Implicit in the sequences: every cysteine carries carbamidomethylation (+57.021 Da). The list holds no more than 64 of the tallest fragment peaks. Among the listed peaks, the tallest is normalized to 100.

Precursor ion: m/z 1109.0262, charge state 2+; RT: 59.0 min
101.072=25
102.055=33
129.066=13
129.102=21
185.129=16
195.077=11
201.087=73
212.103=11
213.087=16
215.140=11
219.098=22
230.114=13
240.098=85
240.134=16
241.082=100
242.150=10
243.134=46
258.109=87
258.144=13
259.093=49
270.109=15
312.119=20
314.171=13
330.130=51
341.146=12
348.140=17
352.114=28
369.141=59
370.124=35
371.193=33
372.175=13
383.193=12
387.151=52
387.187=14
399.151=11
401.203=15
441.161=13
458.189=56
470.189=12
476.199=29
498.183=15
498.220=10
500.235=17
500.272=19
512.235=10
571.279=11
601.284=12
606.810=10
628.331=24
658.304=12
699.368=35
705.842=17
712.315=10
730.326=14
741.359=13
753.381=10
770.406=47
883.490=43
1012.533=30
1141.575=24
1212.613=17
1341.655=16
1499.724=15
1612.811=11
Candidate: KEELQAALEEAESALEQEEA
Est. probability: 0.99
PTMs: none
Formula: C92H149N23O40
Precursor error: +2.1 ppm
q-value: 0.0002
Observed mass: 2216.038 Da
Assignments:
mz,ion
101.072,imm. Q
102.055,imm. E
201.087,y2-H2O
219.098,y2
240.134,b2-H2O
258.144,b2
314.171,int ALE
330.130,y3-H2O
348.140,y3
369.141,int EQE-H2O
371.193,int ELQ
372.175,int EEL
387.151,int EQE
387.187,b3
401.203,int ESAL
458.189,y4-H2O
476.199,y4
500.235,int EELQ
500.272,b4
606.810,b11^2
628.331,b5
699.368,b6
705.842,b13-H2O^2
741.359,b14-H2O^2
753.381,b7-NH3
770.406,b7
883.490,b8
1012.533,b9
1141.575,b10
1212.613,b11
1341.655,b12
1499.724,b14
1612.811,b15

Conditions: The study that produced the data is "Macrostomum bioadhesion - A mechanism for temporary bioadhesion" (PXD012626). This sample is of Macrostomum lignano origin. Experimental condition: strain: DV1; material: tail tissue; extract: deglycosylated. Protease used: Lys-N. Instrument used: Q Exactive. Fragmentation used: HCD.